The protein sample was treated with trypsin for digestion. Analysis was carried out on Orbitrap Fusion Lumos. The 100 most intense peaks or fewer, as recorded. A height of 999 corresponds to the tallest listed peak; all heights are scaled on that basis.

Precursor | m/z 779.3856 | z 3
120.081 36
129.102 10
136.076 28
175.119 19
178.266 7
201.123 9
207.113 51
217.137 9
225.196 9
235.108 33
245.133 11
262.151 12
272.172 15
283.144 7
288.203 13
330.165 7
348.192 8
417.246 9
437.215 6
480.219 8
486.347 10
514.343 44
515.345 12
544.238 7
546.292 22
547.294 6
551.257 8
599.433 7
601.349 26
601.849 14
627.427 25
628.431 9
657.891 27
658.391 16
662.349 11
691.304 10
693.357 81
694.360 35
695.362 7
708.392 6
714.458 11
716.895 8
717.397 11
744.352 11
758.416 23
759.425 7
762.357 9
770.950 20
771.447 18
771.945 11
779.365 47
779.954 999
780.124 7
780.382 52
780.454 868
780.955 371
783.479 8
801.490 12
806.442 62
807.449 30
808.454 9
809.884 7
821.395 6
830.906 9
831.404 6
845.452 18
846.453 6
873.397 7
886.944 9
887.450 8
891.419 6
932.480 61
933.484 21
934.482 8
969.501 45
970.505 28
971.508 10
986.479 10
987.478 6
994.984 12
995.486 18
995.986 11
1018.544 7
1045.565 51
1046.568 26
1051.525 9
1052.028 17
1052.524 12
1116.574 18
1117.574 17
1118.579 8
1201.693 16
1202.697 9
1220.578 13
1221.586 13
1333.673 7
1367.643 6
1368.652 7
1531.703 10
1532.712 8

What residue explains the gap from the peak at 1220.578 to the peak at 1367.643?
Gap of 147.065 observed, consistent with residue mass 147.068 for phenylalanine (F).

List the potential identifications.
SFLSEIKDDGQFYLFEELR
Assignment confidence: 99%

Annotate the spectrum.
mz,ion
175.119,y1
288.203,y2
417.246,y3
546.292,y4
693.357,y5
806.442,y6
969.501,y7
1116.574,y8
1531.703,y12
886.944,y14^2
994.984,y16^2
1051.525,y17^2
235.108,b2
348.192,b3
1220.578,b11
1367.643,b12
821.395,y13-H2O^2
986.479,y16-NH3^2
207.113,a2
201.123,internal LS
330.165,internal LSE
120.081,immonium F
136.076,immonium Y
547.294,y4 13C
694.360,y5 13C
695.362,y5 13C2
807.449,y6 13C
808.454,y6 13C2
887.450,y14^2 13C
970.505,y7 13C
971.508,y7 13C2
995.486,y16^2 13C
995.986,y16^2 13C2
1052.028,y17^2 13C
1052.524,y17^2 13C2
1117.574,y8 13C
1118.579,y8 13C2
1221.586,b11 13C
1368.652,b12 13C
1532.712,y12 13C

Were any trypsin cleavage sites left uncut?
Missed after K7; count 1.

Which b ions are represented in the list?
b2, b3, b11 and b12.